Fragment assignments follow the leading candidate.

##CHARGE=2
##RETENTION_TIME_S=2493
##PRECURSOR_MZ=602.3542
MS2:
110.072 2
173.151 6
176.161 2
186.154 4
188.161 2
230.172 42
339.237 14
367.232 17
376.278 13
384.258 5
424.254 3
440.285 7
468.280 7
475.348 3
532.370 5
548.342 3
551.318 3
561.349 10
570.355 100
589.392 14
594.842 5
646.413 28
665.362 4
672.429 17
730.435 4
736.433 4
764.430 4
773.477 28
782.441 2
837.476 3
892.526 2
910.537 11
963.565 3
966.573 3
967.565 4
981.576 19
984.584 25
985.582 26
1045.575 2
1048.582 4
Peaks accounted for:
y1	376.278
y2	475.348
y3	532.370
y4	589.392
y5	736.433
y6	837.476
b1	367.232
b2	468.280
y5-CH4SO	672.429
y6-CH4SO	773.477
b3-CH4SO	551.318
b5-CH4SO	665.362
b6-CH4SO	764.430
a1	339.237
a2	440.285
parent-CH4SO 2+	570.355
imm(H)	110.072
cleaved tag	230.172
Candidate sequences:
  (tmt)-HTM(ox)GGVK(tmt) (near certain)
Theoretical neutral mass: 1202.6847 Da; Precursor mass error: +7.6 ppm; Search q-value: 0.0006; Protein: Urocanate reductase (Dhaf_4309, B8FUP4); Residues: 421-427; Taxon: Desulfitobacterium hafniense; Neutral mass: 1202.694 Da; Cleavage: one end was not made by the enzyme

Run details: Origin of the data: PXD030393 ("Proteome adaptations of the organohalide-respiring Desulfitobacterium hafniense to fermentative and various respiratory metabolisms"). The biological source of the sample is Desulfitobacterium hafniense DCB-2. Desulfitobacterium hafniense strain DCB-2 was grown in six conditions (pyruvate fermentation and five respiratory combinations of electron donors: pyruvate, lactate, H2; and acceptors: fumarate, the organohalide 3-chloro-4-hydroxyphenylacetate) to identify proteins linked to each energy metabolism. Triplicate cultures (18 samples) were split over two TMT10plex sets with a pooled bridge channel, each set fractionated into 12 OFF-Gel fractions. The sample: strain: DCB-2; material: cells; extract: OFF-Gel peptide fraction; fraction: 12. Peptides were produced with trypsin as the protease. MS instrument: Orbitrap Fusion Lumos | fragmentation: HCD.